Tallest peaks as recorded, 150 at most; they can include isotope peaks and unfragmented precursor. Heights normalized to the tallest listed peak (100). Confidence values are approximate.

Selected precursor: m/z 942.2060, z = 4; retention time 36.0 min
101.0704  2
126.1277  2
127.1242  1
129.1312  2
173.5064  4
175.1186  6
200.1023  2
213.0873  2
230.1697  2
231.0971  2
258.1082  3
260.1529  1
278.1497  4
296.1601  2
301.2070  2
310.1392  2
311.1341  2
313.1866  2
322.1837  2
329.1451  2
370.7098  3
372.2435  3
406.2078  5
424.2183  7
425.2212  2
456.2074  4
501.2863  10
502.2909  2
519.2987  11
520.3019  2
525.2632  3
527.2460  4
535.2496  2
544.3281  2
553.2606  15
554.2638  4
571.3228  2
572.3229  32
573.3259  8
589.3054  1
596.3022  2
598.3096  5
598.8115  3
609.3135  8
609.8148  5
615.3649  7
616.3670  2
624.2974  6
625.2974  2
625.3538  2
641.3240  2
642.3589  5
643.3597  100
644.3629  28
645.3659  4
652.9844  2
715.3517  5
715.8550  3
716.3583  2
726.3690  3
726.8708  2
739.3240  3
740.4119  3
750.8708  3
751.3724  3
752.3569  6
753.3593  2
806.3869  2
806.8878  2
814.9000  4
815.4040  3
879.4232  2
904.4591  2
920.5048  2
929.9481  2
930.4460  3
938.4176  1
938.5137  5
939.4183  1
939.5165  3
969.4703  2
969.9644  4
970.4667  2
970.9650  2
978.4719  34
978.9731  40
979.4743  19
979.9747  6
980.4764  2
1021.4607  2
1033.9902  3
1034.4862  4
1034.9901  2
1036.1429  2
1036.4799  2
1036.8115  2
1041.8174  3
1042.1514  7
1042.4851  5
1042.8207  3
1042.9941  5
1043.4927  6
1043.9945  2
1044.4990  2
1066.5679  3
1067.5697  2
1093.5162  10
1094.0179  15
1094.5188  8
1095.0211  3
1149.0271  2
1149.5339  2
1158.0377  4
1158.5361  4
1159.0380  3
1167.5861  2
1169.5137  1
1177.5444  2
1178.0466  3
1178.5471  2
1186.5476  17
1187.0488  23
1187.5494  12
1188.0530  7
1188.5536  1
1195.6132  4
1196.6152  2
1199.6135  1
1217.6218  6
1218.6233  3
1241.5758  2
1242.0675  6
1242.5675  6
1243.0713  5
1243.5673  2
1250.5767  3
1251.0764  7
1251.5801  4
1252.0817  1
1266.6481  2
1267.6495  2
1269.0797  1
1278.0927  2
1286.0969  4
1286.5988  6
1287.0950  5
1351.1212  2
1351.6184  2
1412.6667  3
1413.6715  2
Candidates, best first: {"[TMT6plex]-AAEAAPPTQEAQGETEPTEQAPDALEQAADTSRR": "secure, 99%"}
Modified residues: a TMT 6/10/11-plex tag on the N-terminus; Chemical formula: C152[13C]4H250N45[15N]O62; Monoisotopic mass: 3764.7928 Da; Precursor error: +0.5 ppm; Explained intensity: 87%; Cleavages seen: 23 of 33; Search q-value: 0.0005; Protein: Cell cycle and apoptosis regulator protein 2 (CCAR2, Q8N163); Position in protein: 447-480; Stretches of unproven order: P7-T8, T15-E16, P22-D23, A24-E26, Q27-D30, T31-R33
Fragment annotation: b5+ 643.3597; y18++ isotope 978.9731; y18++ 978.4719; b4+ 572.3229; b5+ isotope 644.3629; y22++ isotope 1187.0488; y18++ 2nd isotope 979.4743; y22++ 1186.5476; y20++ isotope 1094.0179; internal-PPTQE 553.2606; y22++ 2nd isotope 1187.5494; y4+ 519.2987; y20++ 1093.5162; b3+ 501.2863; y11++ 609.3135; y20++ 2nd isotope 1094.5188; b4+ isotope 573.3259; y23++ isotope 1251.0764; internal-PPTQ 424.2183; a5+ 615.3649; y29+++ isotope 1042.1514; y22++ 3rd isotope 1188.0530; internal-PPTQEA 624.2974; y23-NH3++ isotope 1242.5675; y24++ isotope 1286.5988; y1+ 175.1186; y11+ 1217.6218; y18++ 3rd isotope 979.9747; y23-NH3++ 1242.0675; y29+++ 2nd isotope 1042.4851; y24++ 2nd isotope 1287.0950; y13++ 715.3517; y23-NH3++ 2nd isotope 1243.0713; y11++ isotope 609.8148; b8+ 938.5137; y18-NH3++ 969.9644; y23++ 2nd isotope 1251.5801; internal-PPTQE isotope 554.2638; y21++ 1158.0377; y15++ 814.9000; internal-PTQE 456.2074; internal-PPT-H2O 278.1497; b5+ 2nd isotope 645.3659; y21++ isotope 1158.5361; internal-PTQEA 527.2460; b10+ 1195.6132; y24++ 1286.0969; y19-H2O++ isotope 1034.4862; y11+ isotope 1218.6233; b6+ 740.4119; y20++ 3rd isotope 1095.0211; y13++ isotope 715.8550; y29+++ 1041.8174; y14++ 750.8708; y15++ isotope 815.4040; y29+++ 3rd isotope 1042.8207; y23++ 1250.5767; internal-QE 258.1082; y21++ 2nd isotope 1159.0380; b8+ isotope 939.5165; b2+ 372.2435; y22-H2O++ isotope 1178.0466; b9+ 1066.5679; y19-H2O++ 1033.9902; y17++ isotope 930.4460; y14++ isotope 751.3724; y13-NH3+ 1412.6667; y4+ isotope 520.3019; y18-NH3++ isotope 970.4667; internal-PPT 296.1601; y15-NH3++ isotope 806.8878; y21-H2O++ isotope 1149.5339; b1+ 301.2070; a4+ 544.3281; internal-QEA 329.1451; internal-PPTQEA isotope 625.2974; reporter 129.1312; internal-QEA-H2O 311.1341; y13++ 2nd isotope 716.3583; b3+ isotope 502.2909; y22-H2O++ 2nd isotope 1178.5471; y16++ 879.4232; b5-H2O+ 625.3538; y23-H2O++ 1241.5758; b10+ isotope 1196.6152; y21-H2O++ 1149.0271; reporter 126.1277; tag ion 230.1697; y17++ 929.9481; y23-NH3++ 3rd isotope 1243.5673; y18-H2O++ 969.4703; internal-PD 213.0873; a5+ isotope 616.3670; internal-ET 231.0971; y19-H2O++ 2nd isotope 1034.9901; b11+ 1266.6481; b11+ isotope 1267.6495; b8-H2O+ 920.5048; y15-NH3++ 806.3869; imm. Q 101.0704; internal-PPTQ isotope 425.2212; y8+ 904.4591; internal-AQ 200.1023; y18-NH3++ 2nd isotope 970.9650; y13-NH3+ isotope 1413.6715; y22-H2O++ 1177.5444; b9+ isotope 1067.5697; reporter 127.1242; y11-H2O+ 1199.6135; y23++ 3rd isotope 1252.0817; y4++ 260.1529

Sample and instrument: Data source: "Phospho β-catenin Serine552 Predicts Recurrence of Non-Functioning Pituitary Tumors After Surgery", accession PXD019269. The sample under study is from Homo sapiens. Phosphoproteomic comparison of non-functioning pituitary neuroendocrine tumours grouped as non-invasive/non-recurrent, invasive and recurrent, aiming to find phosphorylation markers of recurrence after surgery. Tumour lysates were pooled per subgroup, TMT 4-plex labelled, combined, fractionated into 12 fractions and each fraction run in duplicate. Sample conditions: material: pituitary tumour tissue; clinical group: non-functioning pituitary tumour; extract: TiO2 phosphopeptide enrichment; tmt channels: non-invasive/non-recurrent (126), invasive (127, 129), recurrent (130); fraction: bRPLC fraction 12. The digestion used trypsin. Instrument: LTQ Orbitrap (fragmentation by HCD).